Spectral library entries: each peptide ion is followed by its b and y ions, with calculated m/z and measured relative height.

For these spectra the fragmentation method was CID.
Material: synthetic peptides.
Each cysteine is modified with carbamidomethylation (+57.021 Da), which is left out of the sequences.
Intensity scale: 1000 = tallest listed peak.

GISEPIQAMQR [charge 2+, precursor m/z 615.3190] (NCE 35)
175.119 = 11 y1;
258.145 = 40 b3;
303.178 = 56 y2;
317.160 = 1 y5^2;
387.187 = 108 b4;
422.229 = 395 y7^2;
434.218 = 97 y3;
484.240 = 31 b5;
486.750 = 78 y8^2;
505.255 = 166 y4;
530.266 = 452 y9^2;
586.808 = 19 y10^2;
597.324 = 160 b6;
633.314 = 155 y5;
725.383 = 81 b7;
746.398 = 34 y6;
796.420 = 57 b8;
843.451 = 1000 y7;
927.460 = 41 b9;
972.493 = 70 y8;
1055.519 = 45 b10;
1059.525 = 107 y9

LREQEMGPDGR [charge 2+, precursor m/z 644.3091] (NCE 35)
232.140 = 445 y2;
251.124 = 5 y5^2;
270.192 = 40 b2;
347.167 = 22 y3;
381.166 = 6 y7^2;
394.192 = 7 b6^2;
399.235 = 44 b3;
444.220 = 22 y4;
445.195 = 16 y8^2;
471.229 = 9 b8^2;
501.242 = 101 y5;
527.294 = 52 b4;
528.743 = 17 b9^2;
557.253 = 22 b10^2;
632.282 = 201 y6;
656.336 = 147 b5;
761.325 = 42 y7;
787.377 = 88 b6;
844.398 = 57 b7;
889.383 = 71 y8;
941.451 = 39 b8;
1018.426 = 76 y9;
1056.478 = 1000 b9;
1113.499 = 81 b10

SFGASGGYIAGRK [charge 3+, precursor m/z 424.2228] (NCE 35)
147.113 = 1 y1;
152.111 = 1 y2^2;
216.140 = 1 y4^2;
235.108 = 96 b2;
272.682 = 1 y5^2;
292.129 = 7 b3;
303.214 = 1 y2;
354.214 = 1 y6^2;
360.235 = 1 y3;
363.166 = 9 b4;
382.724 = 1 y7^2;
411.235 = 10 y8^2;
431.272 = 2 y4;
450.198 = 2 b5;
454.751 = 45 y9^2;
490.270 = 23 y10^2;
507.220 = 1 b6;
518.780 = 1000 y11^2;
544.357 = 1 y5;
562.778 = 1 b12^2;
564.241 = 1 b7;
592.315 = 13 y12^2;
707.420 = 1 y6;
727.305 = 1 b8;
764.441 = 1 y7;
840.389 = 1 b9;
908.495 = 1 y9

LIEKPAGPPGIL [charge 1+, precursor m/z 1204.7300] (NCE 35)
356.218 = 4 b3;
399.260 = 34 y4;
484.313 = 14 b4;
496.313 = 528 y5;
553.334 = 140 y6;
581.366 = 29 b5;
624.372 = 33 y7;
652.403 = 126 b6;
709.424 = 178 b7;
721.424 = 1000 y8;
806.477 = 71 b8;
849.519 = 428 y9;
903.530 = 19 b9;
960.551 = 182 b10;
978.562 = 211 y10;
1073.635 = 752 b11;
1091.646 = 91 y11

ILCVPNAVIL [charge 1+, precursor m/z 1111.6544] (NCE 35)
344.254 = 1 y3;
387.206 = 20 b3;
415.292 = 6 y4;
486.274 = 32 b4;
583.327 = 3 b5;
626.387 = 887 y6;
697.370 = 24 b6;
725.456 = 91 y7;
768.407 = 296 b7;
867.476 = 1000 b8;
885.486 = 139 y8;
980.560 = 680 b9;
998.570 = 41 y9

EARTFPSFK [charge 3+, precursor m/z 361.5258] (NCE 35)
147.113 = 11 y1;
147.594 = 11 y2^2;
179.098 = 1 b3^2;
191.110 = 1 y3^2;
201.087 = 4 b2;
229.622 = 3 b4^2;
239.637 = 908 y4^2;
294.181 = 344 y2;
303.156 = 44 b5^2;
313.171 = 21 y5^2;
351.682 = 51 b6^2;
357.188 = 1 b3;
381.213 = 87 y3;
395.198 = 5 b7^2;
458.236 = 7 b4;
468.732 = 18 b8^2;
477.264 = 14 y8^2;
478.266 = 1000 y4;
605.304 = 17 b5;
625.334 = 3 y5;
702.357 = 1 b6;
726.382 = 1 y6;
789.389 = 1 b7

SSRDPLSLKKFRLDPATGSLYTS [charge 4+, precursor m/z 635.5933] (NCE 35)
207.098 = 84 y2;
223.603 = 1 b4^2;
272.130 = 1 b5^2;
328.672 = 7 b6^2;
328.854 = 7 b9^3;
331.172 = 4 b3;
370.161 = 22 y3;
371.552 = 5 b10^3;
372.188 = 2 b7^2;
428.730 = 2 b8^2;
446.199 = 105 b4;
472.609 = 2 b12^3;
483.245 = 4 y4;
492.777 = 10 b9^2;
510.303 = 6 b13^3;
519.275 = 2 y14^3;
543.252 = 29 b5;
556.825 = 15 b10^2;
561.974 = 2 y15^3;
570.277 = 1 y5;
580.997 = 4 b15^3;
627.298 = 1000 y6;
638.358 = 2 b17^3;
656.336 = 4 b6;
657.365 = 15 b18^3;
666.374 = 1 y18^3;
698.725 = 12 y19^3;
728.346 = 6 y7;
737.067 = 1 y20^3;
743.368 = 8 b7;
764.952 = 2 b13^2;
789.101 = 1 y21^3;
799.383 = 1 y8;
818.111 = 2 y22^3;
822.465 = 36 b14^2;
842.457 = 2 y15^2;
856.452 = 23 b8;
870.991 = 2 b15^2;
896.436 = 22 y9;
942.515 = 1 y17^2;
984.547 = 9 b9;
985.545 = 6 b18^2;
1029.061 = 2 b19^2;
1085.603 = 5 b20^2

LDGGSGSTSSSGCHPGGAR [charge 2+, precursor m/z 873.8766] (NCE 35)
246.156 = 3 y2;
303.178 = 8 y3;
360.199 = 28 y4;
430.193 = 3 b5;
457.252 = 458 y5;
487.215 = 2 b6;
493.217 = 7 y10^2;
536.733 = 6 y11^2;
574.247 = 2 b7;
587.257 = 13 y12^2;
594.311 = 148 y6;
630.773 = 18 y13^2;
659.284 = 49 y14^2;
675.294 = 9 b8;
694.281 = 8 b15^2;
702.800 = 51 y15^2;
731.310 = 27 y16^2;
754.341 = 43 y7;
759.821 = 1000 y17^2;
762.326 = 4 b9;
811.363 = 118 y8;
817.335 = 42 y18^2;
849.358 = 13 b10;
898.395 = 110 y9;
936.391 = 4 b11;
985.427 = 138 y10;
993.412 = 2 b12;
1072.459 = 127 y11;
1153.443 = 11 b13;
1173.507 = 100 y12;
1260.539 = 29 y13;
1290.501 = 251 b14;
1317.560 = 57 y14;
1387.554 = 18 b15;
1404.592 = 11 y15;
1444.576 = 8 b16;
1501.597 = 11 b17;
1518.635 = 8 y17;
1572.634 = 17 b18

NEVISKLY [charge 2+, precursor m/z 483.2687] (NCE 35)
182.081 = 373 y1;
244.093 = 539 b2;
295.165 = 169 y2;
312.192 = 3 y5^2;
336.190 = 23 b6^2;
343.161 = 742 b3;
361.726 = 12 y6^2;
392.732 = 81 b7^2;
423.260 = 70 y3;
426.247 = 25 y7^2;
456.245 = 205 b4;
510.292 = 426 y4;
543.277 = 64 b5;
623.376 = 1000 y5;
671.372 = 181 b6;
722.445 = 895 y6;
784.456 = 600 b7;
851.487 = 4 y7